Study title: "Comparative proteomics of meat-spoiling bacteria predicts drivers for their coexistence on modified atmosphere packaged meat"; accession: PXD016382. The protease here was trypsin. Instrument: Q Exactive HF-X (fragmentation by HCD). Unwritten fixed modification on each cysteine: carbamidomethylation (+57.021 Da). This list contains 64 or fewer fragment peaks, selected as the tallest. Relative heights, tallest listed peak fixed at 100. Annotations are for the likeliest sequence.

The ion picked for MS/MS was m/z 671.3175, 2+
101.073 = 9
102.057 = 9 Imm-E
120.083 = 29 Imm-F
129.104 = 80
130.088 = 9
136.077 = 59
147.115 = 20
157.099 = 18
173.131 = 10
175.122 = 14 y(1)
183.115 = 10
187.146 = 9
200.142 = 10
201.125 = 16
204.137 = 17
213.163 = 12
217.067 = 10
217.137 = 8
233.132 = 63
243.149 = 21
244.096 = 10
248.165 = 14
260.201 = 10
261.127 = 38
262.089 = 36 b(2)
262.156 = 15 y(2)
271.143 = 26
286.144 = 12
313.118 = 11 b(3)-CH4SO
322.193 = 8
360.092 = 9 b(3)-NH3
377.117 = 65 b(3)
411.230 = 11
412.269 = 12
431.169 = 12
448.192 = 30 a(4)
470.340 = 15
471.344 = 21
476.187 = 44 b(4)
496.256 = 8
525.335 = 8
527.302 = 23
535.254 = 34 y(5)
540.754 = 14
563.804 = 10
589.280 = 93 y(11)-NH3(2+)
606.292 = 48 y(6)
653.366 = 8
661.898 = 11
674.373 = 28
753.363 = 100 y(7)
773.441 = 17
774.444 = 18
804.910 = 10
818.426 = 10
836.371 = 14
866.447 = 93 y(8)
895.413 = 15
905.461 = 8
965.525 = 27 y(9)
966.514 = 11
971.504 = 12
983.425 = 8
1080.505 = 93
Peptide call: M(+15.99)NDVIFAGSESR [99%]
PTMs: oxidation on M1
Formula: C55H88N16O21S
Backbone bonds with an ion: 8 of 11
Neutral mass: 1340.620 Da
Residues the ladder does not order: M1-N2, G8-E10